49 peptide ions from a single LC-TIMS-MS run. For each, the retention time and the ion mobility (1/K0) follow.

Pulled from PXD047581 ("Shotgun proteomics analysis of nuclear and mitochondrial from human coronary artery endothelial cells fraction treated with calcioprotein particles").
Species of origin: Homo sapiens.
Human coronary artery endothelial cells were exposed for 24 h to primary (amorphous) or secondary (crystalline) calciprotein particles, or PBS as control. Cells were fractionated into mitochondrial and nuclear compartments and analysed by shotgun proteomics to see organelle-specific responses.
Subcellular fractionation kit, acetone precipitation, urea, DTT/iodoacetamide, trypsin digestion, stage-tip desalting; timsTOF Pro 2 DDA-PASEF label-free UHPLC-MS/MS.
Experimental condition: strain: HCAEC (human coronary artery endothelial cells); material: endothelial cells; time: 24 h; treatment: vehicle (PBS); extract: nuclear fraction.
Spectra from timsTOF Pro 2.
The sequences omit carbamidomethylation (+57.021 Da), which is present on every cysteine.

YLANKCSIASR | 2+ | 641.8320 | 9.0 min | 0.949
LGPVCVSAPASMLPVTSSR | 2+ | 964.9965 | 41.2 min | 1.091
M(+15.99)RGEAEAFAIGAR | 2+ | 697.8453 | 15.3 min | 0.988
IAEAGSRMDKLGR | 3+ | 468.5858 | 9.5 min | 0.816
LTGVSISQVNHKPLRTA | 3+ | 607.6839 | 16.9 min | 0.852
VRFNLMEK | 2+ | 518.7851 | 17.6 min | 0.878
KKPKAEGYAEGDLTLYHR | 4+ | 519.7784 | 12.3 min | 0.859
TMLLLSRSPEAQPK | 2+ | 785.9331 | 21.5 min | 1.107
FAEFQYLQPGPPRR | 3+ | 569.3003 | 28.6 min | 0.807
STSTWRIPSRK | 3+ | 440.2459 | 9.9 min | 0.717
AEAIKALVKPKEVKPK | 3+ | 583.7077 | 10.3 min | 0.931
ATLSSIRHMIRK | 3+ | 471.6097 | 13.0 min | 0.780
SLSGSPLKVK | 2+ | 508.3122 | 11.9 min | 0.892
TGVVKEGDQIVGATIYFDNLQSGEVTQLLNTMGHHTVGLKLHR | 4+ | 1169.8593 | 48.7 min | 1.241
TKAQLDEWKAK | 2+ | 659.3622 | 9.2 min | 0.997
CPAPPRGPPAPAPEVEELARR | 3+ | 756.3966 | 23.8 min | 1.015
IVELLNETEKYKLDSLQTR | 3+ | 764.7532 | 33.8 min | 0.997
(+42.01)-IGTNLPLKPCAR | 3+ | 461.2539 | 21.4 min | 0.776
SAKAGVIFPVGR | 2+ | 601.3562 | 19.9 min | 0.937
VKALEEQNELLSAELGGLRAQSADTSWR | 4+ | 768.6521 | 40.3 min | 1.004
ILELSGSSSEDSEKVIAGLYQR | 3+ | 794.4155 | 38.2 min | 1.071
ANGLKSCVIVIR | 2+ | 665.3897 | 19.6 min | 0.987
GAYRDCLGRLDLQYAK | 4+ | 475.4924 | 23.4 min | 0.809
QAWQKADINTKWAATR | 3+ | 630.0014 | 18.6 min | 0.904
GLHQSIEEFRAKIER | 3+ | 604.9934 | 21.3 min | 0.866
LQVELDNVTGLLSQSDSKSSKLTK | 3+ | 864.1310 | 37.5 min | 1.037
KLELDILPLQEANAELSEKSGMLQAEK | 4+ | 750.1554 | 45.3 min | 1.008
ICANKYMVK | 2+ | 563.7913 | 10.5 min | 0.929
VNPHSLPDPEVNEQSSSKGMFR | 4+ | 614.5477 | 21.7 min | 0.885
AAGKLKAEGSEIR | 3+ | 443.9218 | 7.6 min | 0.808
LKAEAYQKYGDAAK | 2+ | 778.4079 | 9.2 min | 1.055
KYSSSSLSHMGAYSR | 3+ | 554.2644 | 10.6 min | 0.873
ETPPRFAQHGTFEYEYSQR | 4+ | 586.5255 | 19.9 min | 0.848
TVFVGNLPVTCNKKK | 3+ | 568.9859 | 17.9 min | 0.817
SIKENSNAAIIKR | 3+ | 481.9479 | 8.4 min | 0.783
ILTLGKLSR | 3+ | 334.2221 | 19.1 min | 0.743
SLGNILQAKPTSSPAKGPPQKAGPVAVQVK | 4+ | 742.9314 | 24.2 min | 0.986
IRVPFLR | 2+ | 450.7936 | 27.2 min | 0.808
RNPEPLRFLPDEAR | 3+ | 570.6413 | 23.4 min | 0.880
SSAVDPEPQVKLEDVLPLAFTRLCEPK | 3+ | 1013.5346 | 48.1 min | 1.198
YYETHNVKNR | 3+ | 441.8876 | 6.8 min | 0.778
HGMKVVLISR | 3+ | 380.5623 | 13.5 min | 0.743
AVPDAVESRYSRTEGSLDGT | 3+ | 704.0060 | 20.2 min | 0.858
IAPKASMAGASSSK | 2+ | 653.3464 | 8.1 min | 0.968
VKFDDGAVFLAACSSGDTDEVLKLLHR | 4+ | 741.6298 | 45.9 min | 0.989
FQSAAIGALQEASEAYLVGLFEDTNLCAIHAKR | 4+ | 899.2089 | 52.4 min | 1.071
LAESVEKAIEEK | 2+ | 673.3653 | 18.1 min | 1.020
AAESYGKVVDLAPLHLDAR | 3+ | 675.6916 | 33.7 min | 0.942
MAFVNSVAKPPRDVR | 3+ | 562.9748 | 18.6 min | 0.868